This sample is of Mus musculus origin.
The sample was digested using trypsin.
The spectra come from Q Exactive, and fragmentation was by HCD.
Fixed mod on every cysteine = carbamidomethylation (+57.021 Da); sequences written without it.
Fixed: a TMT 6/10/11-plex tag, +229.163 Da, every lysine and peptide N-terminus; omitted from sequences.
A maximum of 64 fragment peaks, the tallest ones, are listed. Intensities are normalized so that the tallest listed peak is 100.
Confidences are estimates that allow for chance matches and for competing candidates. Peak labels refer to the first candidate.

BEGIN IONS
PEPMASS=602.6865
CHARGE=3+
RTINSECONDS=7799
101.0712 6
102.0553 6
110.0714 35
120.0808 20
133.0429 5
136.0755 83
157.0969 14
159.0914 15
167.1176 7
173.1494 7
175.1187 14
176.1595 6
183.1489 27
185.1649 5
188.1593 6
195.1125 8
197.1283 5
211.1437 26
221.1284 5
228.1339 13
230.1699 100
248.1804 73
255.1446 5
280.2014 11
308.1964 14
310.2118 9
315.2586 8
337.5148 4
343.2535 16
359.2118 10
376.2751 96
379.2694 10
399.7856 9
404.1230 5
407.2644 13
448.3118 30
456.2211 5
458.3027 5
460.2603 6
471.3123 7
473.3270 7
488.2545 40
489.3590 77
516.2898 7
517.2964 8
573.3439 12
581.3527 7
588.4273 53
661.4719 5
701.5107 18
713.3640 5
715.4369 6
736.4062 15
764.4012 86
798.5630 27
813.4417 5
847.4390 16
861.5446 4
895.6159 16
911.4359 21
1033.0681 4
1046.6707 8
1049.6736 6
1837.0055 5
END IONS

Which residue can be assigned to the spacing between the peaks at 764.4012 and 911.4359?
The peaks are 147.0347 apart, matching methionine (M) with oxidation with residue mass 147.0354.

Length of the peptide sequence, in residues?
A total of 11 residues.

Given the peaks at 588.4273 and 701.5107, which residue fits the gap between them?
For a gap of 113.0834, the match is leucine or isoleucine (L/I), with residue mass 113.0841.

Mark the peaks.
376.2751	y1 +K
489.3590	y2 +I
588.4273	y3 +V
701.5107	y4 +L
798.5630	y5 +P
399.7856	y5++
895.6159	y6 +P
448.3118	y6++
359.2118	b1 +E
488.2545	b2 +E
764.4012	b4 +LY
911.4359	b5 +M[+15.9949]
847.4390	b5-CH4SO
460.2603	a2
573.3439	a3
736.4062	a4
581.3527	precursor-CH4SO+++
167.1176	internal-PP-CO
183.1489	internal-PL-CO
195.1125	internal-PP
211.1437	internal-PL
308.1964	internal-PPL
310.2118	internal-PLV
407.2644	internal-PPLV
102.0553	immonium E
136.0755	immonium Y
230.1699	cleaved tag

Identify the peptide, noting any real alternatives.
EELYM[+15.9949]PPLVIK [99%]

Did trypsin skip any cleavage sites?
Count: 0.

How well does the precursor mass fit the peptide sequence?
Taking 602.6878 as the calculated m/z, the error equals -2.1 ppm.